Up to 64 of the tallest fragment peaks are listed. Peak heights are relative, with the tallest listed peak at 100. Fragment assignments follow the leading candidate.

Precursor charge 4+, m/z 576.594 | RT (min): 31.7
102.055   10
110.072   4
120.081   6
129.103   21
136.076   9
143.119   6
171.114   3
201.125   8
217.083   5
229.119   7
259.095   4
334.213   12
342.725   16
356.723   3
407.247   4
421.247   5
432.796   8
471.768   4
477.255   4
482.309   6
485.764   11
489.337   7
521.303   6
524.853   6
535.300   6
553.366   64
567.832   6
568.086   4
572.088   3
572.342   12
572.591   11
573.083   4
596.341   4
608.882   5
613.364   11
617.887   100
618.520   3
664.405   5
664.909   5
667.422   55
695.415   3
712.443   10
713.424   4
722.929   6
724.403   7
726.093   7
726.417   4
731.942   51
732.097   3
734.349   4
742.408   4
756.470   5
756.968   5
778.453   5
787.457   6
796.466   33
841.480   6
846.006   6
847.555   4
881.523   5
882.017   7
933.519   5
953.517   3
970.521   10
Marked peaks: y4 = 482.31, y7^2+ = 432.80, y8^2+ = 489.34, y9^2+ = 524.85, y10^2+ = 553.37, y11^2+ = 617.89, y12^2+ = 667.42, y13^2+ = 731.94, y14^2+ = 796.47, y15^2+ = 846.01, y16^2+ = 881.52, b6 = 613.36, b7 = 712.44, b7^2+ = 356.72, b8 = 841.48, b8^2+ = 421.25, b9 = 970.52, b9^2+ = 485.76, b10^2+ = 535.30, y7-17 = 847.56, y11-18^2+ = 608.88, y13-18^2+ = 722.93, y14-18^2+ = 787.46, b6-17 = 596.34, b7-17 = 695.42, b9-17^2+ = 477.26, p-18^4+ = 572.09, p-17^4+ = 572.34, AV-28 internal = 143.12, AV internal = 171.11, VE-28 internal = 201.13, VE internal = 229.12, EE internal = 259.10, immonium E = 102.06, p-17^4+ isotope = 572.59, y16^2+ isotope = 882.02
Putative peptide: KGDKLAVEEVEGAILLRPIPR (secure)
Mods: none
Formula: C103H179N29O30
Calculated mass: 2302.3373 Da
Intensity explained: 75%
Cleavages seen: 11 of 20
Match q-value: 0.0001
Observed mass: 2302.347 Da
Order not shown by the fragments: K1-L5, L15-R17, P18-R21

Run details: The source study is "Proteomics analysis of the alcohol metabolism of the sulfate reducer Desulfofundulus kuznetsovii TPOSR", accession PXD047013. Source organism: Desulfofundulus sp. TPOSR. Experimental condition: strain: TPOSR (DSM 110707); genome: GCF_011393055.1; material: cells; treatment: lactate (20 mM) as electron donor; time: mid-exponential phase. Digestion: trypsin. Peptides were fragmented with HCD and the spectra were recorded on Orbitrap Exploris 480.